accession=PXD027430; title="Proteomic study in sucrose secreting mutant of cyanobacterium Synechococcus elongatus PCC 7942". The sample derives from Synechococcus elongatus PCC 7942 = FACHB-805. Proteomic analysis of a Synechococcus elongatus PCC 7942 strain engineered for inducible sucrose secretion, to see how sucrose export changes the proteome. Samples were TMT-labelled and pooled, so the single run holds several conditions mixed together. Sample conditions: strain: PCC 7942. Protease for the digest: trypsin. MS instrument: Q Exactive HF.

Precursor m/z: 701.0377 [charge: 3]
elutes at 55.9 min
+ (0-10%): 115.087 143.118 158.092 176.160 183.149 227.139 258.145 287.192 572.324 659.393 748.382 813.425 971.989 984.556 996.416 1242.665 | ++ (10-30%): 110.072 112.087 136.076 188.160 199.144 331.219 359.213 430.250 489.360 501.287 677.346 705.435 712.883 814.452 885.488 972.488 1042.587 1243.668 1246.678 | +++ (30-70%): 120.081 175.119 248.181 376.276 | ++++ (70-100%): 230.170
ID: [TMT6plex]-GFQDASREFESEIK[TMT6plex] (confidence 90%)
Formula: C87[13C]8H147N21[15N]2O30
Calculated monoisotopic mass: 2100.0893 Da
Explained intensity: 38%
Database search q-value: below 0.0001
Source protein: Sec-independent protein translocase protein TatA (tatA, Q31RR1)
Location: 40-53
Observed mass: 2100.091 Da
Annotated peaks:
- 230.170: tag ion
- 376.276: y1
- 120.081: Imm-F
- 677.346: b4
- 712.883: y10(2+)
- 489.360: y2
- 705.435: y4
- 112.087: Imm-R-17
- 748.382: b5
- 287.192: b1
Further peaks fit a co-eluting peptide: [TMT6plex]-EAAAELAVLER (2+, m/z 700.90): y1 175.119, b2 430.250, b3 501.287, b4 572.324, b6 814.452, b7 885.488, b8 984.556, y10 1042.587